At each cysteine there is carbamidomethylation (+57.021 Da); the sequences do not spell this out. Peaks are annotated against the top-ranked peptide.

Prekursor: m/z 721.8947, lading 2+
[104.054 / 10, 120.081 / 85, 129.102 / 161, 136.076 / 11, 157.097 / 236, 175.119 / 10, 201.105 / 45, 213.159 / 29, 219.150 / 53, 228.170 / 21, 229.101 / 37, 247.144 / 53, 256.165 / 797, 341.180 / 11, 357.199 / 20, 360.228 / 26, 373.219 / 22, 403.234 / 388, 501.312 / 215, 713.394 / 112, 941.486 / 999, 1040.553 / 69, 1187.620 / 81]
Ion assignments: {"104.054": "imm M", "120.081": "imm F", "129.102": "a1", "157.097": "b1", "175.119": "y1", "201.105": "int PM-CO", "219.150": "int VF-CO", "228.170": "a2", "229.101": "int PM", "247.144": "int VF", "256.165": "b2", "341.180": "int PDK", "357.199": "y6 2+", "373.219": "y3", "403.234": "b3", "501.312": "y4", "713.394": "y6", "941.486": "y8", "1040.553": "y9", "1187.620": "y10"}
Likeliest peptide: (+43.01)-IVFVPMPDKPTR
Estimated probability: 90%
Other possibilities: none found
Chemical formula: C66H107N17O17S
Calculated mass: 1441.7752 Da
Intensity explained: 98%
Bond coverage: 8 of 11
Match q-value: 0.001
Organism: Nitrososphaera viennensis

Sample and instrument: Sample organism: Nitrososphaera viennensis EN76. Sample details: strain: EN76; material: cells; treatment: copper limitation (TETA chelator); time: 13 days; extract: TRIzol protein extract. Proteolytic enzyme: trypsin. Note that the instrument was Q Exactive Plus. Fragment peaks have been charge-reduced to 1+ wherever their charge could be determined.